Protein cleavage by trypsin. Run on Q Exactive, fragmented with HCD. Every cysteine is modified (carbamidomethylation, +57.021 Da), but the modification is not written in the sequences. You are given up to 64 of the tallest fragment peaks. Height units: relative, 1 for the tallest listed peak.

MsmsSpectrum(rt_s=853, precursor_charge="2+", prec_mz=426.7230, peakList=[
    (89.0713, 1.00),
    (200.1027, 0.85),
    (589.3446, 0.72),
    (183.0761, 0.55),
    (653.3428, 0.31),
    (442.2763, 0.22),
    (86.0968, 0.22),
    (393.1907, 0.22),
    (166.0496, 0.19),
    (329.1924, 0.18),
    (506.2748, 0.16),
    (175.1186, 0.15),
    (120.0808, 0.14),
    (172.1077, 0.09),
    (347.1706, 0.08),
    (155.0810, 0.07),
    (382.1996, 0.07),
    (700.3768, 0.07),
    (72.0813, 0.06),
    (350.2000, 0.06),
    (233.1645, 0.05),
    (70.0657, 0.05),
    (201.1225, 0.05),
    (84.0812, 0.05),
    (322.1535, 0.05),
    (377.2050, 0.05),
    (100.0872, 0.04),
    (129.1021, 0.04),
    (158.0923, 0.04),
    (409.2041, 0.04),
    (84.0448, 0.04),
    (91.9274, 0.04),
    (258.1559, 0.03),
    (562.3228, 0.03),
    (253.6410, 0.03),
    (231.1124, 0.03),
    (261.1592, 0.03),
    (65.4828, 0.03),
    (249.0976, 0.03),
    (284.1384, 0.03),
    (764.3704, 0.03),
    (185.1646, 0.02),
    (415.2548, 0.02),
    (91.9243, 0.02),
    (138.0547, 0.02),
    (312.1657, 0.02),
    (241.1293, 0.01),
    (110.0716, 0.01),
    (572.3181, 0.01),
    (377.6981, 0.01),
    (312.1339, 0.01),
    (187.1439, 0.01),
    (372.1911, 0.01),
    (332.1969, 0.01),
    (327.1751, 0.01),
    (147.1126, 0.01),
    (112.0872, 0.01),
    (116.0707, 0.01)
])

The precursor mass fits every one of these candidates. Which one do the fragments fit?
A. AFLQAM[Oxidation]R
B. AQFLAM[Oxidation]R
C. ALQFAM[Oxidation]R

(B)
Matched b and y ions: 4 for A, 9 for B and 3 for C.

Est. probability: 0.99
Labelled peaks: immonium Q-NH3 = 84.0448, immonium L/I = 86.0968, immonium R-NH3 = 112.0872, immonium F = 120.0808, y1-NH3 = 158.0923, a2 = 172.1077, y1 = 175.1186, b2-NH3 = 183.0761, b2 = 200.1027, int FL-CO = 233.1645, y4(2+) = 253.6410, y2-CH4SO = 258.1559, int FL = 261.1592, y2 = 322.1535, y5(2+) = 327.1751, y3-CH4SO = 329.1924, int FLA = 332.1969, b3 = 347.1706, y3 = 393.1907, y4-CH4SO = 442.2763, y4 = 506.2748, y5-CH4SO = 589.3446, y5 = 653.3428, y6-NH3 = 764.3704